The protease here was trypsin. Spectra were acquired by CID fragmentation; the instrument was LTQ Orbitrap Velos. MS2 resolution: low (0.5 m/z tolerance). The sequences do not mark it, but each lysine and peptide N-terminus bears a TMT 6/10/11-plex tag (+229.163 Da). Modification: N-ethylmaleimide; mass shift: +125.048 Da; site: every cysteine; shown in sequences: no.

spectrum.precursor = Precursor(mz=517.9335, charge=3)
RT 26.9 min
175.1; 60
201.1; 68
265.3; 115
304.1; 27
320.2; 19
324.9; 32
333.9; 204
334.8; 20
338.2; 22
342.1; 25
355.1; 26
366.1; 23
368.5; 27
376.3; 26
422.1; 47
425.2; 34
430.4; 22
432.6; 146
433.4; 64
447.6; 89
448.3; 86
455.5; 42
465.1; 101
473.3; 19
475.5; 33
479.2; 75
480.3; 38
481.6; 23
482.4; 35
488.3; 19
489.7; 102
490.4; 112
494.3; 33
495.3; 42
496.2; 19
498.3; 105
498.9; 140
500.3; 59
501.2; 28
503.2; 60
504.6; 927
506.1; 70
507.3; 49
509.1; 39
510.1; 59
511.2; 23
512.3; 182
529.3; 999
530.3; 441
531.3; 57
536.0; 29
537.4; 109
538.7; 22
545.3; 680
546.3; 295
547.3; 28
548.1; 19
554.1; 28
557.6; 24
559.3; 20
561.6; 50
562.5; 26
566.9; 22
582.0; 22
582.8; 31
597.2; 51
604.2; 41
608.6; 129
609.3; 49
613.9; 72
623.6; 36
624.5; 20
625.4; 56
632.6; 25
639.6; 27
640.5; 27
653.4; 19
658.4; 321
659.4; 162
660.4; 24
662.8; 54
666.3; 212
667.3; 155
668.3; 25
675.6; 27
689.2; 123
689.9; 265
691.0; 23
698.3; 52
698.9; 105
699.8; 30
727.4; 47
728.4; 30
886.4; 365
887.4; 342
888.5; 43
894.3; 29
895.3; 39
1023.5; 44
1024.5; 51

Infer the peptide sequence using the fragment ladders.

Neutral mass 1550.779 Da (precursor m/z 517.9335, 3+).

Take water plus a proton (19.018) as the start and read the y series from the C-terminus:
y1 175.1: +156.1 = R
y2 304.1: +129.0 = E
y4 529.3: +225.2 = possibly P + Q (order not shown)
y5 666.3: +137.0 = H
y6 894.3: +228.0 = C(+125.05)
Interval from the last y ion to the full peptide (MH+): 657.5 = possibly A + K(+229.16), after taking off the terminal +229.16 (order not shown)

The b ions, taken from the N-terminus, build up from a proton (1.007):
b2 430.4: +429.4 = possibly A + E, or L/I + S, or T + V, after taking off the terminal +229.16 (order not shown)
b3 545.3: +114.9 = D
b4 658.4: +113.1 = L/I
b5 886.4: +228.0 = C(+125.05)
b6 1023.5: +137.1 = H

These steps get as far as <gap 429.4>DLCH<gap 225.2>ER, leaving the gaps open. L is written for L/I.

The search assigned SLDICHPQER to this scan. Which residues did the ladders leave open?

429.4 = (+229.16)-SL (calculated 429.279)
225.2 = PQ (calculated 225.111)
The whole peptide comes to 1550.771 Da, against 1550.779 measured.

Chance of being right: 0.99
Ion assignments: 175.1 -> y1 | 265.3 -> y4^2 | 304.1 -> y2 | 333.9 -> y5^2 | 430.4 -> b2 | 447.6 -> y6^2 | 504.6 -> y7^2 | 529.3 -> y4 | 530.3 -> y4 M+1 | 545.3 -> b3 | 546.3 -> b3 M+1 | 658.4 -> b4 | 659.4 -> b4 M+1 | 666.3 -> y5 | 689.2 -> b9^2 | 886.4 -> b5 | 894.3 -> y6 | 1023.5 -> b6